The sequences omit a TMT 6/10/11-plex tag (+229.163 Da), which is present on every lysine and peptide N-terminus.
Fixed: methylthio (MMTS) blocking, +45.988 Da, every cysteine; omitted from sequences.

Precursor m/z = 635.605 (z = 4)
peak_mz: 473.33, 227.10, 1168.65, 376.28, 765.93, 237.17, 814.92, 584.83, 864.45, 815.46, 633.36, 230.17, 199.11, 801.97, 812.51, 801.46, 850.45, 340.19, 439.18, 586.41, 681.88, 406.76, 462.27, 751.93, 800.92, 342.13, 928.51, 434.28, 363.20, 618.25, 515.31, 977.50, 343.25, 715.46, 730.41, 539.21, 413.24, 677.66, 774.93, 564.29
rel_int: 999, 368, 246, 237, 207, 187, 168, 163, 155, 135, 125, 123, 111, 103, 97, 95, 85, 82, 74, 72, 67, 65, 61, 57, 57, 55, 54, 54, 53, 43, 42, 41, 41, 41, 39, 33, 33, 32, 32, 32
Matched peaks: 199.11 [int PE-CO]; 227.10 [int PE]; 230.17 [cleaved tag]; 237.17 [y(2)++]; 340.19 [int PEI]; 343.25 [b(1)]; 363.20 [int PPPA]; 376.28 [y(1)]; 406.76 [y(5)++]; 462.27 [int PPPAV]; 473.33 [y(2)]; 584.83 [b(8)-H3PO4++]; 586.41 [y(3)]; 633.36 [b(9)-H3PO4++]; 681.88 [b(10)-H3PO4++]; 715.46 [y(4)]; 730.41 [b(11)-H3PO4++]; 765.93 [b(12)-H3PO4++]; 812.51 [y(5)]; 814.92 [b(12)++]; 815.46 [b(13)-H3PO4++]; 864.45 [b(13)++]; 928.51 [b(15)-H3PO4++]; 977.50 [b(15)++]; 1168.65 [b(8)-H3PO4]
Candidate peptides:
  IITQREES(+79.97)PPPAVPEIPK (90%)
  IIT(+79.97)QREESPPPAVPEIPK (5%)
The site of the modification is ambiguous.
Modified residues: phosphorylation on S8
Chemical formula: C106[13C]8H190N25[15N]2O35P
Cleavages seen: 7 of 17
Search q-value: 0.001
Protein: Titin (Ttn, A2ASS6)
Position in protein: 10274-10291
Observed mass: 2538.391 Da
Peptide ends: one end was not made by the enzyme

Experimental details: Species of origin: Mus musculus. Digestion: trypsin. Instrument | Orbitrap Fusion Lumos.